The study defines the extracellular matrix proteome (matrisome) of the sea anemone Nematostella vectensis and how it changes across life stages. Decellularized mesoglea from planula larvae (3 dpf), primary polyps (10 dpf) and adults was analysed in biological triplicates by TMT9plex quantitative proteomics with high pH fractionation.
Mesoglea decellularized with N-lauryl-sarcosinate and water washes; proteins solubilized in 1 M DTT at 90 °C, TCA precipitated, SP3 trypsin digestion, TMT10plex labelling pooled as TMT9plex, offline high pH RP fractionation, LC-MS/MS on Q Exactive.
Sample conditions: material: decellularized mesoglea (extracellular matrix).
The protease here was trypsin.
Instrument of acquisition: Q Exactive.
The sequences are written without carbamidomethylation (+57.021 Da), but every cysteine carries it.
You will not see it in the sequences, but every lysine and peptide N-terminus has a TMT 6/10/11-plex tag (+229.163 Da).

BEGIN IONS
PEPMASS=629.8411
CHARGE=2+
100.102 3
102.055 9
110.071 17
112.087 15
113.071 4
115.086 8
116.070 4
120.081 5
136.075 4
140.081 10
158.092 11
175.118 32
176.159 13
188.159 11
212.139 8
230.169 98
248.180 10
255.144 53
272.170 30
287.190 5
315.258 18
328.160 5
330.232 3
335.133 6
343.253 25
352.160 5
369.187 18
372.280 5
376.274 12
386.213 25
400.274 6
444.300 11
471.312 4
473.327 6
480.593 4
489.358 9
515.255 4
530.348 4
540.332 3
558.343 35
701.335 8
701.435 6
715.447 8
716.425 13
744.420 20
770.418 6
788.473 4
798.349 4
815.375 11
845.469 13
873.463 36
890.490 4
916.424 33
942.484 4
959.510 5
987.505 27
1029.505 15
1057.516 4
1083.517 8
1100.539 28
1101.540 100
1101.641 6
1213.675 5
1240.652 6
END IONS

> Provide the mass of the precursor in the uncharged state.
The value is 1257.668 Da, the product of (m/z − 1.00728) and 2.

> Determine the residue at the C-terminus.
R, arginine.

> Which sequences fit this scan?
LTNWENPR
Reliability: 99%

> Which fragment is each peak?
102.055 E immonium; 112.087 R-NH3 immonium; 158.092 y1-NH3; 175.118 y1; 230.169 cleaved tag; 255.144 y2-NH3; 272.170 y2; 315.258 a1; 343.253 b1; 369.187 y3-NH3; 386.213 y3; 444.300 b2; 515.255 y4; 530.348 a3; 540.332 b3-H2O; 558.343 b3; 701.335 y5; 716.425 a4; 744.420 b4; 798.349 y6-NH3; 815.375 y6; 845.469 a5; 873.463 b5; 916.424 y7; 959.510 a6; 987.505 b6

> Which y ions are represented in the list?
y1, y2, y3, y4, y5, y6 and y7.

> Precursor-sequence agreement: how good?
The error is +0.6 ppm relative to the theoretical m/z of 629.8407.